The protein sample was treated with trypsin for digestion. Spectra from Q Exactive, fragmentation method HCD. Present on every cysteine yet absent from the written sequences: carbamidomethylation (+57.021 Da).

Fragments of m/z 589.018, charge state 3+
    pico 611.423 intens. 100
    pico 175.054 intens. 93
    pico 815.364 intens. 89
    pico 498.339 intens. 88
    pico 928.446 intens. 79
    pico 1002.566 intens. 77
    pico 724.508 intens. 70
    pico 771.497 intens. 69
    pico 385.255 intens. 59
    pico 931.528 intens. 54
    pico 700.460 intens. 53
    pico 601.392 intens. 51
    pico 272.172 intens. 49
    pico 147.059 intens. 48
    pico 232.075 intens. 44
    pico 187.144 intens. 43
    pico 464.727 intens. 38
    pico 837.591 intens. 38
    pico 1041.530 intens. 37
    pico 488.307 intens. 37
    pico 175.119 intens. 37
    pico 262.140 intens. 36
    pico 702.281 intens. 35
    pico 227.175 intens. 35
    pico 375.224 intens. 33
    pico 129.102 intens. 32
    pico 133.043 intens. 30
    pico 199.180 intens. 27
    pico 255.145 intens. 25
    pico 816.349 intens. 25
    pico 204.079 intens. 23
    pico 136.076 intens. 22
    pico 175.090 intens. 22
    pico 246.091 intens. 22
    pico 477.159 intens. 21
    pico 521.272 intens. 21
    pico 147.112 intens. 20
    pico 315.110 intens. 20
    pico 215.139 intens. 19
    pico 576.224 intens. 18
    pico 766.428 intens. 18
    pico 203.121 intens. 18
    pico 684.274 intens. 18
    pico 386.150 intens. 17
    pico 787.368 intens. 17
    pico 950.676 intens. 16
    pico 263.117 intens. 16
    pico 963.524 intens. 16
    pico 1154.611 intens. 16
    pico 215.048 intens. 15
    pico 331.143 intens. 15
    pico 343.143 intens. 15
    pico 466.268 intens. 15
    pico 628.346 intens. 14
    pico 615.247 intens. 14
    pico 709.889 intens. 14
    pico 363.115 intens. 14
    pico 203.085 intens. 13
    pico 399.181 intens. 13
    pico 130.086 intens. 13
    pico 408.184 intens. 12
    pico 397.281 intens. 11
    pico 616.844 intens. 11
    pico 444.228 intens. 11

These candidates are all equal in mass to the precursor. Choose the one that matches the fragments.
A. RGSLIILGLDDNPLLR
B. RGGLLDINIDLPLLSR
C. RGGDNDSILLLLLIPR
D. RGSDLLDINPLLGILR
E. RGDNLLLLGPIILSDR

Candidate C. Matching b and y ions: 2 for A, 1 for B, 17 for C, 1 for D and 1 for E.

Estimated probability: 99%
Assignments: 175.119: y1, 272.172: y2, 385.255: y3, 498.339: y4, 611.423: y5, 724.508: y6, 837.591: y7, 950.676: y8, 615.247: b6, 702.281: b7, 815.364: b8, 408.184: b8++, 928.446: b9, 464.727: b9++, 1041.530: b10, 521.272: b10++, 1154.611: b11, 255.145: y2-NH3, 684.274: b7-H2O, 399.181: b8-H2O++, 787.368: a8, 199.180: IL-CO internal, 227.175: IL internal